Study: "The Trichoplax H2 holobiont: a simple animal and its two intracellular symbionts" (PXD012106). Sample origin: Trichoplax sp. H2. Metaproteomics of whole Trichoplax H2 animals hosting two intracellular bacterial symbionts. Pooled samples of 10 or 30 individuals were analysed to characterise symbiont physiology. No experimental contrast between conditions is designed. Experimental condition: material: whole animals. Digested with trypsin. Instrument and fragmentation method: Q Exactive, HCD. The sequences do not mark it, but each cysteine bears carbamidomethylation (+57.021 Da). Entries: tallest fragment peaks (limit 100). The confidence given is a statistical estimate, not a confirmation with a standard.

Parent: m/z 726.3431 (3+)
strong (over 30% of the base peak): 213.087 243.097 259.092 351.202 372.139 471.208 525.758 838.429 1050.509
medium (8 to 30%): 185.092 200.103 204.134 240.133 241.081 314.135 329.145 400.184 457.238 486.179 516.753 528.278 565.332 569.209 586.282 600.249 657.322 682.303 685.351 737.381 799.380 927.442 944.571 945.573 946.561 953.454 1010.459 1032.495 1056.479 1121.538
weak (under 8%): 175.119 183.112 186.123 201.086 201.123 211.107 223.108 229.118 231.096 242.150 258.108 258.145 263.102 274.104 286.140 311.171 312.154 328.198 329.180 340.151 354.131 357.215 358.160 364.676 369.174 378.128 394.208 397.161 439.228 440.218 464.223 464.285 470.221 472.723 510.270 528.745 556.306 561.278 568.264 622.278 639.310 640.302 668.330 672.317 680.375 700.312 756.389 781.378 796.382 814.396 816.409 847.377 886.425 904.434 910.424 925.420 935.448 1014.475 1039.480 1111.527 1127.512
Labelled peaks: y2 +GK (204.134); y3 +F (351.202); y4 +I (464.285); y5 +T (565.332); y7 +GD (737.381); y8 +T (838.429); y9 +D (953.454); y10 +P (1050.509); y10^2 (525.758); y11 +A (1121.538); y11^2 (561.278); y19^2 (1032.495); b2 +[Acetyl]-AE (243.097); b3 +E (372.139); b4 +V (471.208); b5 +E (600.249); b6^2 +K (364.676); b7 +A (799.380); b8 +Q (927.442); b8^2 (464.223); b9 +E (1056.479); b9^2 (528.745); b10 +A (1127.512); y2-H2O (186.123); y9-H2O (935.448); y10-H2O^2 (516.753); b3-H2O (354.131); b7-H2O (781.378); internal PD-CO (185.092); internal AQ (200.103); internal EA (201.086); internal EV-CO (201.123); internal EV-H2O (211.107); internal PD (213.087); internal EV (229.118); internal EE-CO (231.096); internal EK-H2O (240.133); internal EE-H2O (241.081); internal QE (258.108); internal EK (258.145); internal EE (259.092); internal DTG (274.104); internal EKA-H2O (311.171); internal PDT (314.135); internal KAQ (328.198); internal AQE (329.145); internal EKA (329.180); internal EEV-H2O (340.151); internal VEK (357.215); internal EEV (358.160); internal AQEA (400.184); internal EKAQ (457.238); internal PDTGD (486.179)
Leading candidate: [Acetyl]-AEEVEKAQEAPDTGDTIFGK 99%
Molecular formula: C93H145N23O37; Mass error: -4.5 ppm; Source protein: HIT domain-containing protein (TRIADDRAFT_35755, B3RU19); Precursor neutral mass: 2176.007 Da